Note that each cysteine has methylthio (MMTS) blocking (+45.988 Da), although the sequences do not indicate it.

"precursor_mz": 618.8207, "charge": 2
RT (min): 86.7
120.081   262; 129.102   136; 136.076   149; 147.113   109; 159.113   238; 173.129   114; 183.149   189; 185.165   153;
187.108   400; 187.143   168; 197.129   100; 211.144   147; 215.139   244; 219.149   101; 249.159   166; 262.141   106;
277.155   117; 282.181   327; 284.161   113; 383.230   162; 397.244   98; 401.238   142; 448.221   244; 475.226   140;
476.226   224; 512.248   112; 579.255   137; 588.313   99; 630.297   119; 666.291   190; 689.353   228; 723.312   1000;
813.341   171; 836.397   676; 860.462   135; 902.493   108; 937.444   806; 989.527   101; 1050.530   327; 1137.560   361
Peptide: VSLTLGSMWDK, probability 99%
Modifications: none; Formula: C55H89N13O17S; Theoretical neutral mass: 1235.6220 Da; Matched intensity: 66%; Bonds covered: 10 of 10; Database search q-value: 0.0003; Source protein: Glucosidase II alpha subunit (Ganab, D3ZAN3); Protein positions: 192-202; Neutral mass: 1235.627 Da; Order taken from the database: none
Assigned peaks: y_6 723.312 | y_8 937.444 | y_7 836.397 | b_2 187.108 | y_10 1137.560 | y_9 1050.530 | b_3-18 282.181 | y_3 448.221 | internal-LT 215.139 | a_2 159.113 | y_5 666.291 | internal-LT-28 187.143 | b_4-18 383.230 | b_4 401.238 | y_4 579.255 | y_1-18 129.102 | y_1 147.113 | y_2 262.141 | internal-LT-18 197.129

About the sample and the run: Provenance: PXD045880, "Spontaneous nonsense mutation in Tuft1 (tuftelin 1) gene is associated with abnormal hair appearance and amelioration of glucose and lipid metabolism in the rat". Sample from Rattus norvegicus. Experimental condition: strain: BXH6 recombinant inbred; material: liver; genotype: Tuft1 nonsense mutant. The digesting enzyme was trypsin. Mass spectrometer: Orbitrap Exploris 480. Fragmentation method: HCD.